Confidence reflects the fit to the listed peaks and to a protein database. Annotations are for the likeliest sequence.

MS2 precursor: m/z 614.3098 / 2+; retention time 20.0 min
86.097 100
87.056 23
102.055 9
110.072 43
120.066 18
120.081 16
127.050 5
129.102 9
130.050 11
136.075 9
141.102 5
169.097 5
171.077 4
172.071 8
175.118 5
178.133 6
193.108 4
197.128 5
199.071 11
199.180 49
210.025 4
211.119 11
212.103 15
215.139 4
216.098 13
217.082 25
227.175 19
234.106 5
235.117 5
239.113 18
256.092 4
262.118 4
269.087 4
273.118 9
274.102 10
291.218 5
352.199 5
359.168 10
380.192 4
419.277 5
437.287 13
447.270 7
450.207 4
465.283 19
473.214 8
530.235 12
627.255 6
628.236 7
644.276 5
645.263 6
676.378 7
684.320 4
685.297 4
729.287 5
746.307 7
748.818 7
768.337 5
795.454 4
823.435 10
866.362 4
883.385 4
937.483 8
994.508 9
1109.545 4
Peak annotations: 86.097 [imm. L/I], 87.056 [imm. N], 102.055 [y1-H2O], 110.072 [imm. H], 120.066 [y1], 120.081 [imm. F], 172.071 [internal NG], 197.128 [internal IT-H2O], 199.180 [a2], 211.119 [internal TH-CO], 212.103 [internal PN], 215.139 [internal IT], 216.098 [y2-H2O], 217.082 [y2-NH3], 227.175 [b2], 234.106 [y2], 235.117 [internal HP], 239.113 [internal TH], 262.118 [internal NF], 273.118 [y3-H2O], 274.102 [y3-NH3], 352.199 [internal ITH], 359.168 [internal PNF], 437.287 [a4], 447.270 [b4-H2O], 450.207 [internal THPN], 465.283 [b4], 473.214 [internal PNFN], 530.235 [internal PNFNG], 644.276 [internal PNFNGN], 676.378 [b6], 746.307 [y7-NH3], 795.454 [a7], 823.435 [b7], 883.385 [y8-NH3], 937.483 [b8], 994.508 [b9]
ID: IITHPNFNGNT 0.99
PTMs: none; Molecular formula: C54H82N16O17; Calculated mass: 1226.6044 Da; Share of listed intensity explained: 78%; Bond coverage: 7 of 10; From protein: Trypsin (P00761); Species: Sus scrofa; Measured neutral mass: 1226.605 Da; Peptide ends: one end was not made by the enzyme

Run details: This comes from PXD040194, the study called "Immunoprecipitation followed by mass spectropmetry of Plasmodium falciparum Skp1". In terms of species, the sample is from Plasmodium falciparum 3D7. The enzyme used for digestion was trypsin. These are HCD spectra acquired on Q Exactive HF.